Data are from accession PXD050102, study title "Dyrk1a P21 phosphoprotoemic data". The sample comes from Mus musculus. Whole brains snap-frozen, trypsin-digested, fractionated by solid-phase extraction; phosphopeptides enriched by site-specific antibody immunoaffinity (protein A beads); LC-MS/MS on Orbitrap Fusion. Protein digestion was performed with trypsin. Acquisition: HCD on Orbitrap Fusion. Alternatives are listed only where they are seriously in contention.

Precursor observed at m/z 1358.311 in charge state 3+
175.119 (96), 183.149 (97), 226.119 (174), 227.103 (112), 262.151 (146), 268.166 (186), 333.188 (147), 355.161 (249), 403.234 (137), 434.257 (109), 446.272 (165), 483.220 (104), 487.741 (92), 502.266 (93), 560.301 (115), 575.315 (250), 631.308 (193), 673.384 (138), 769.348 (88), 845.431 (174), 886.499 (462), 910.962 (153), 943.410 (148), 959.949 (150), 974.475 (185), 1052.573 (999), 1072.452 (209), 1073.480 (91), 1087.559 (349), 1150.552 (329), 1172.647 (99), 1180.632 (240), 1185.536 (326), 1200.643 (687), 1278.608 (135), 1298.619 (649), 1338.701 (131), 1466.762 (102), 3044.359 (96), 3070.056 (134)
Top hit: [+304.2071]-EGS[+79.9663]LGDELLPLGYAEPEPQEGASAGAPS[+79.9663]PTLELASR - 0.99
Molecular formula: C164[13C]7H273N41[15N]2O67P2 | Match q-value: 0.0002 | Protein: BTB/POZ domain-containing protein KCTD12 (Kctd12, Q6WVG3) | Location: 151-186 | Protein's organism: Mus musculus | Measured neutral mass: 4071.911 Da | Order not shown by the fragments: G2-D6, P10-E17, P18-A24, G25-A26, P27-S28, P29-L31
Interpreted peaks: y1 175.12; internal-PQ 226.12; internal-EP 227.10; y2 262.15; internal-PLG 268.17; y3 333.19; internal-EPQ 355.16; b1 434.26; y4 446.27; internal-PQEGA 483.22; internal-PLGYA 502.27; b3-H3PO4 560.30; y5 575.32; internal-PLGYAE 631.31; b4-H3PO4 673.38; b6-H3PO4 845.43; y8 886.50; y19-H3PO4^2 910.96; b6 943.41; y19^2 959.95; b7-H3PO4 974.48; y10-H3PO4 1052.57; b7 1072.45; b8-H3PO4 1087.56; y10 1150.55; y12-H3PO4 1180.63; b8 1185.54; b9-H3PO4 1200.64; y12 1278.61; b9 1298.62; y14-H3PO4 1338.70; y16-H3PO4 1466.76